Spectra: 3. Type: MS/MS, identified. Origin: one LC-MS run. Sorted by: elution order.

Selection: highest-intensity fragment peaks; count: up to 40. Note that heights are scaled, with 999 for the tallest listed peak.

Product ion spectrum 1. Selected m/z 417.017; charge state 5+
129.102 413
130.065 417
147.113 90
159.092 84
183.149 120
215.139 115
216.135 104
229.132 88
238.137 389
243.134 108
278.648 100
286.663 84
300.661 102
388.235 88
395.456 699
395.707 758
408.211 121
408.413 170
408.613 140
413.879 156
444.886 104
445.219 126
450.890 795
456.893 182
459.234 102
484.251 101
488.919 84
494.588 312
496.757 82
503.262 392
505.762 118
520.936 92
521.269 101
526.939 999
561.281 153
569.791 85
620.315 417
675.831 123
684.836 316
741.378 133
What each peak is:
147.113	y1 +K
505.762	y8++
569.791	y9++ +Q
620.315	y10++ +T
413.879	y10+++
684.836	y11++ +E
456.893	y11+++
741.378	y12++ +L
494.588	y12+++
526.939	y13+++ +P
216.135	b2 +SK
503.262	b4 +WT
300.661	b5++ +P
129.102	y1-H2O
496.757	y8-H2O++
561.281	y9-NH3++
675.831	y11-H2O++
215.139	LE-CO internal
243.134	LE internal
159.092	imm W
Assignment: SKWTPLETQEKEEGYKK
Match confidence: 0.99

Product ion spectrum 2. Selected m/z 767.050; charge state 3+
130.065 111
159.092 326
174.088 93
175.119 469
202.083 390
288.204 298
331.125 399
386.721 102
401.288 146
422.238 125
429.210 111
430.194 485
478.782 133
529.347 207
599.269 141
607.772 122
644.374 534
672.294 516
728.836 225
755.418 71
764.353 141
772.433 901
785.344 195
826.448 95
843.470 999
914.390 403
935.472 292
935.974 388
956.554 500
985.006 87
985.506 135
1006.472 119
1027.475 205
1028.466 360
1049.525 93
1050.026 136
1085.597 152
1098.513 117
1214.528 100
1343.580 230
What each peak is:
175.119	y1 +R
288.204	y2 +I
401.288	y3 +L
529.347	y4 +Q
644.374	y5 +D
772.433	y6 +Q
386.721	y6++
843.470	y7 +A
422.238	y7++
956.554	y8 +L
478.782	y8++
1085.597	y9 +E
935.472	y15++
985.006	y16++ +V
1049.525	y17++ +Q[Deamidated]
202.083	b2 +NS
331.125	b3 +Q[Deamidated]
430.194	b4 +V
1214.528	b10
607.772	b10++
1343.580	b11 +E
672.294	b11++
728.836	b12++ +L
764.353	b13++ +A
1006.472	b17++
826.448	y7-NH3
174.088	a2
599.269	PKDEE internal
785.344	PKDEEW internal
159.092	imm W
935.974	y15++ isotope
985.506	y16++ isotope
1050.026	y17++ isotope
Assignment: NSQ[Deamidated]VPKDEEWELAQDQLIR
Match confidence: 0.95

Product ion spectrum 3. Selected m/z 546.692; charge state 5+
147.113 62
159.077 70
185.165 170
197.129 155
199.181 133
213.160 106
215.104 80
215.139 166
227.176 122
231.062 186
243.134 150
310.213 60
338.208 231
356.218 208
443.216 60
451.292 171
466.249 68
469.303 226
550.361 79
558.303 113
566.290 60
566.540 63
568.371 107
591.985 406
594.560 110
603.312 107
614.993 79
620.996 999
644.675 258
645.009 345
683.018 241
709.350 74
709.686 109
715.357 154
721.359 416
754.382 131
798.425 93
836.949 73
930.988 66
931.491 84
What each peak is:
147.113	y1 +K
836.949	y13++
558.303	y13+++
591.985	y14+++ +T
930.988	y15++ +S
620.996	y15+++
644.675	y16+++ +A
683.018	y17+++ +D
721.359	y18+++ +D
754.382	y19+++ +V
243.134	b2 +EI
356.218	b3 +I
469.303	b4 +L
568.371	b5 +V
798.425	b7 +DD
338.208	b3-H2O
451.292	b4-H2O
550.361	b5-H2O
215.139	a2
159.077	AS internal
185.165	LV-CO internal
199.181	II-CO internal
213.160	LV internal
215.104	VD internal
227.176	II internal
231.062	DD internal
443.216	LVDD internal
645.009	y16+++ isotope
931.491	y15++ isotope
Assignment: EIILVDDASTEEHLKEKLEQYVK
Match confidence: 0.90

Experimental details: The sample was taken from Homo sapiens. Peptides were generated by digestion with trypsin. Fragmentation by HCD.